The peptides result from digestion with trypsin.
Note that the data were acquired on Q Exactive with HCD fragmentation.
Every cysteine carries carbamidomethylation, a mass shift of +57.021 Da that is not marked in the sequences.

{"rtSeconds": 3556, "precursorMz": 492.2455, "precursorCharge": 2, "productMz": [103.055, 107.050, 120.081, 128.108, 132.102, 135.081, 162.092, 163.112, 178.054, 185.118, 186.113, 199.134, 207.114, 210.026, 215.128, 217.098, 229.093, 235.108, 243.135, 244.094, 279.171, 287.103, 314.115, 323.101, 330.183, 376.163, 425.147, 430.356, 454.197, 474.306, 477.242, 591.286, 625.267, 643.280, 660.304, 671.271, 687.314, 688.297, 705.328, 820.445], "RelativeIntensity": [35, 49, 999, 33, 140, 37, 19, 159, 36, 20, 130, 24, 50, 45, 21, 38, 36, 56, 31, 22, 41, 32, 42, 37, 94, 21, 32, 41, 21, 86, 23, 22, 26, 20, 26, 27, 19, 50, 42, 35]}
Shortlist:
* FSLENNFL - secure, 99%
PTMs: none
Chemical formula: C46H66N10O14
Calculated monoisotopic mass: 982.4760 Da
Precursor mass error: +0.5 ppm
Cleavages seen: 5 of 7
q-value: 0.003
From protein: Signal transducer and activator of transcription 1-alpha/beta (STAT1, P42224)
Protein positions: 71-78
Specificity: one end was not made by the enzyme
Order not shown by the fragments: F1-S2, L3-E4
Explained peaks: y1 (132.102), y2 (279.171), b2 (235.108), b4 (477.242), b5 (591.286), b6 (705.328), b2-18 (217.098), b3-18 (330.183), b6-18 (687.314), b6-17 (688.297), a2 (207.114), NN internal (229.093), LE internal (243.135), EN internal (244.094), NNF internal (376.163), imm F (120.081)